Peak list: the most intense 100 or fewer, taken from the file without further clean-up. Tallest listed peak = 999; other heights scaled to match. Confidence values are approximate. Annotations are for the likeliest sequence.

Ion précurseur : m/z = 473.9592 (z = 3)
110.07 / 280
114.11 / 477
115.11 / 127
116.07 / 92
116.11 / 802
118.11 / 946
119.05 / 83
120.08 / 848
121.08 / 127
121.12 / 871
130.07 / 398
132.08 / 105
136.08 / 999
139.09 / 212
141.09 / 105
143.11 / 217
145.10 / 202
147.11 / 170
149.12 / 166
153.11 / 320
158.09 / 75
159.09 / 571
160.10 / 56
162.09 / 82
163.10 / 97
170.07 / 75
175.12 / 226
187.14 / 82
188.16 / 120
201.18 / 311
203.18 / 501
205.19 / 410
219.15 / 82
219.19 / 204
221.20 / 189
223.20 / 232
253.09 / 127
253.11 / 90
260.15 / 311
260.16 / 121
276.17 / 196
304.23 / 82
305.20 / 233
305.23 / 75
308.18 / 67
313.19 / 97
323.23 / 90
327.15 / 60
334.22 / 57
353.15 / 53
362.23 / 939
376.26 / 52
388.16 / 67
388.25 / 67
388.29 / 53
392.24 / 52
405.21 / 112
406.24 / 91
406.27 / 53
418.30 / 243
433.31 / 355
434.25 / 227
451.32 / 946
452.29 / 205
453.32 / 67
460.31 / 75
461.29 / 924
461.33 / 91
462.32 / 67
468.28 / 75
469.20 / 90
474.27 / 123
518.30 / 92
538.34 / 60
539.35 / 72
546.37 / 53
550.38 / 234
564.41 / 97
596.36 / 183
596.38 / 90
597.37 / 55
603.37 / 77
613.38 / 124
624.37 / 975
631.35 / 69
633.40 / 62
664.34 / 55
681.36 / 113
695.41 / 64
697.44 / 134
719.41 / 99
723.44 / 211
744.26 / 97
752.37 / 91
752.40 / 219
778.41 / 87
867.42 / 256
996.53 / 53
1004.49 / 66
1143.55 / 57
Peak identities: 451.32 y(1) +K(+304.21), 550.38 y(2) +V, 697.44 y(3) +F, 362.23 b(1) +(+304.21)-G, 461.29 b(2) +V, 624.37 b(3) +Y, 723.44 b(4) +V, 433.31 a(2), 596.36 a(3), 136.08 imm. Y, 114.11 reporter ion, 115.11 reporter ion, 116.11 reporter ion, 118.11 reporter ion, 121.12 reporter ion
Peptide matches:
- (+304.21)-GVYVFVK(+304.21) - almost certain, 98%
Modified residues: an iTRAQ 8-plex tag on the N-terminus and an iTRAQ 8-plex tag on K7 | Calculated monoisotopic mass: 1418.8747 Da | Precursor mass error: -13.3 ppm | Cleavages seen: 6 of 6 | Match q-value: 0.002 | Source protein: MICOS complex subunit (APOOL, A0ABI7VTV2) | Protein positions: 98-104 | Protein's organism: Felis catus | Neutral mass: 1418.856 Da

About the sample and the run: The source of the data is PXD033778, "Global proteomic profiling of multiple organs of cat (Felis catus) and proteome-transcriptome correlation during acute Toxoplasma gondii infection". Sample source (organism): Felis catus. Sample conditions: time: 7 days post-infection. The digesting enzyme was trypsin. MS instrument: TripleTOF 5600.